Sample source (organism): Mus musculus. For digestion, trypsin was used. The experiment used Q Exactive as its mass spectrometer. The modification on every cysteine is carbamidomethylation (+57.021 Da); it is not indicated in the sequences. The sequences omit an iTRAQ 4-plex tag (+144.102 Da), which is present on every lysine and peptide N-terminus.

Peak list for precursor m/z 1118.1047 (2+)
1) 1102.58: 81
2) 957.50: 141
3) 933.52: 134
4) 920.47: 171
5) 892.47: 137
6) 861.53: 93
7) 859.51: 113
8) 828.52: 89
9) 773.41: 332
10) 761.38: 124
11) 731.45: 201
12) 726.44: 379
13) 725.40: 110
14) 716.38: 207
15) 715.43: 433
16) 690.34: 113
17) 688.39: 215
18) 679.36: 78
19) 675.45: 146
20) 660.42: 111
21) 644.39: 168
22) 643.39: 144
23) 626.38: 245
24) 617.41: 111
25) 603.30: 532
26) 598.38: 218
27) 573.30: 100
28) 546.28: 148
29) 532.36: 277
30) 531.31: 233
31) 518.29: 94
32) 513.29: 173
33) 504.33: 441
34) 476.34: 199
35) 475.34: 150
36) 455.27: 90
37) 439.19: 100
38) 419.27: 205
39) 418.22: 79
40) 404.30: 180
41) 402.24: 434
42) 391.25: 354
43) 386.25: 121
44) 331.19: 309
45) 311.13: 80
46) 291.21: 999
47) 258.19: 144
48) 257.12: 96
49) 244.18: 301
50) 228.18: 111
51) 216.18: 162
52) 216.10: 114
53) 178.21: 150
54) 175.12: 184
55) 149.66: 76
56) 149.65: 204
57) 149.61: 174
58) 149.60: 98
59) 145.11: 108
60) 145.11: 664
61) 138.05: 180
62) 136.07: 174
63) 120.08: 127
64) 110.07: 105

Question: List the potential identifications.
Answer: WSQGLGFLSQQQAQLQK [0.99]

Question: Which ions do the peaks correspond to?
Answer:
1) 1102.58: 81 b9-18
2) 957.50: 141 unknown
3) 933.52: 134 unknown
4) 920.47: 171 b7
5) 892.47: 137 a7
6) 861.53: 93 unknown
7) 859.51: 113 y6
8) 828.52: 89 unknown
9) 773.41: 332 b6
10) 761.38: 124 unknown
11) 731.45: 201 y5
12) 726.44: 379 unknown
13) 725.40: 110 unknown
14) 716.38: 207 b5
15) 715.43: 433 unknown
16) 690.34: 113 unknown
17) 688.39: 215 a5
18) 679.36: 78 unknown
19) 675.45: 146 unknown
20) 660.42: 111 y4
21) 644.39: 168 unknown
22) 643.39: 144 y4-17
23) 626.38: 245 unknown
24) 617.41: 111 unknown
25) 603.30: 532 b4
26) 598.38: 218 unknown
27) 573.30: 100 unknown
28) 546.28: 148 b3
29) 532.36: 277 y3
30) 531.31: 233 unknown
31) 518.29: 94 a3
32) 513.29: 173 unknown
33) 504.33: 441 unknown
34) 476.34: 199 unknown
35) 475.34: 150 unknown
36) 455.27: 90 unknown
37) 439.19: 100 unknown
38) 419.27: 205 y2
39) 418.22: 79 b2
40) 404.30: 180 unknown
41) 402.24: 434 y2-17
42) 391.25: 354 unknown
43) 386.25: 121 unknown
44) 331.19: 309 b1
45) 311.13: 80 unknown
46) 291.21: 999 y1
47) 258.19: 144 unknown
48) 257.12: 96 unknown
49) 244.18: 301 unknown
50) 228.18: 111 unknown
51) 216.18: 162 unknown
52) 216.10: 114 unknown
53) 178.21: 150 unknown
54) 175.12: 184 unknown
55) 149.66: 76 unknown
56) 149.65: 204 unknown
57) 149.61: 174 unknown
58) 149.60: 98 unknown
59) 145.11: 108 unknown
60) 145.11: 664 whole tag
61) 138.05: 180 unknown
62) 136.07: 174 unknown
63) 120.08: 127 imm. F
64) 110.07: 105 unknown

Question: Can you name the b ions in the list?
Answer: b1, b2, b3, b4, b5, b6 and b7.

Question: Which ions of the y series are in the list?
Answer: y1, y2, y3, y4, y5 and y6.